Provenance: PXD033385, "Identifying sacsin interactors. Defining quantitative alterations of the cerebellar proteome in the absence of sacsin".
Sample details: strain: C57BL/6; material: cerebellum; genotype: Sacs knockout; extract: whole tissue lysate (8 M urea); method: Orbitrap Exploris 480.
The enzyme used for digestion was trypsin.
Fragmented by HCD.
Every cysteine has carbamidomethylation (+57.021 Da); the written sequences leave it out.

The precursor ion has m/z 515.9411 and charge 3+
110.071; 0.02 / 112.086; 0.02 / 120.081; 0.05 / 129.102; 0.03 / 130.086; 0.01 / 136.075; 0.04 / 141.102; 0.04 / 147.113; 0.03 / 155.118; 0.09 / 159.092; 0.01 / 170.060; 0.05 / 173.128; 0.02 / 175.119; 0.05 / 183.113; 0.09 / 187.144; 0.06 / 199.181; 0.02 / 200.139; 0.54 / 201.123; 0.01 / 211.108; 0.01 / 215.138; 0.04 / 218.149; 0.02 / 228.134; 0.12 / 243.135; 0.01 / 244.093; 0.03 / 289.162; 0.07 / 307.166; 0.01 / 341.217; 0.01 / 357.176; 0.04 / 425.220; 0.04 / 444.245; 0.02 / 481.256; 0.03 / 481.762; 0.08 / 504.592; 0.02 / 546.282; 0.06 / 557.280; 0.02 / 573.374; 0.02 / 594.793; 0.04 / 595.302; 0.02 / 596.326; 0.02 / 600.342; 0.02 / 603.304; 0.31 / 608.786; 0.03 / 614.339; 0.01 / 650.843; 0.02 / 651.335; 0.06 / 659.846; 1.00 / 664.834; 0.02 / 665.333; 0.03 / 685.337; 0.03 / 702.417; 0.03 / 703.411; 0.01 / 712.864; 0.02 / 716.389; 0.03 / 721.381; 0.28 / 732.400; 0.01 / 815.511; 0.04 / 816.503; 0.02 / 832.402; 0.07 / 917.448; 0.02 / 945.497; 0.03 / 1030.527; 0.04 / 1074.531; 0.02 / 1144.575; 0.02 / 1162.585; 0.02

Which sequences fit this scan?
NILNELFQRENR
Assignment confidence: almost certain
Close rivals: none found

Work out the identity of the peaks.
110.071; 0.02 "?" / 112.086; 0.02 "imm(R-17)" / 120.081; 0.05 "imm(F)" / 129.102; 0.03 "?" / 130.086; 0.01 "?" / 136.075; 0.04 "?" / 141.102; 0.04 "?" / 147.113; 0.03 "?" / 155.118; 0.09 "?" / 159.092; 0.01 "?" / 170.060; 0.05 "?" / 173.128; 0.02 "?" / 175.119; 0.05 "y1" / 183.113; 0.09 "?" / 187.144; 0.06 "?" / 199.181; 0.02 "?" / 200.139; 0.54 "a2" / 201.123; 0.01 "?" / 211.108; 0.01 "b2-17" / 215.138; 0.04 "internal EL-28" / 218.149; 0.02 "?" / 228.134; 0.12 "b2" / 243.135; 0.01 "internal EL" / 244.093; 0.03 "internal NE" / 289.162; 0.07 "y2" / 307.166; 0.01 "?" / 341.217; 0.01 "b3" / 357.176; 0.04 "internal LNE" / 425.220; 0.04 "y6^2" / 444.245; 0.02 "?" / 481.256; 0.03 "?" / 481.762; 0.08 "y7^2" / 504.592; 0.02 "?" / 546.282; 0.06 "y8^2" / 557.280; 0.02 "y4-17" / 573.374; 0.02 "?" / 594.793; 0.04 "y9-17^2" / 595.302; 0.02 "?" / 596.326; 0.02 "?" / 600.342; 0.02 "?" / 603.304; 0.31 "y9^2" / 608.786; 0.03 "?" / 614.339; 0.01 "?" / 650.843; 0.02 "y10-18^2" / 651.335; 0.06 "y10-17^2" / 659.846; 1.00 "y10^2" / 664.834; 0.02 "?" / 665.333; 0.03 "?" / 685.337; 0.03 "y5-17" / 702.417; 0.03 "?" / 703.411; 0.01 "?" / 712.864; 0.02 "?" / 716.389; 0.03 "y11^2" / 721.381; 0.28 "?" / 732.400; 0.01 "?" / 815.511; 0.04 "?" / 816.503; 0.02 "?" / 832.402; 0.07 "y6-17" / 917.448; 0.02 "?" / 945.497; 0.03 "y7-17" / 1030.527; 0.04 "?" / 1074.531; 0.02 "y8-17" / 1144.575; 0.02 "?" / 1162.585; 0.02 "?"

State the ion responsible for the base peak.
That peak, m/z 659.846, is y10^2: the last 10 residues (LNELFQRENR), charge 2+.

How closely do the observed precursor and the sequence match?
The theoretical m/z is 515.9426, which gives an error of -2.9 ppm.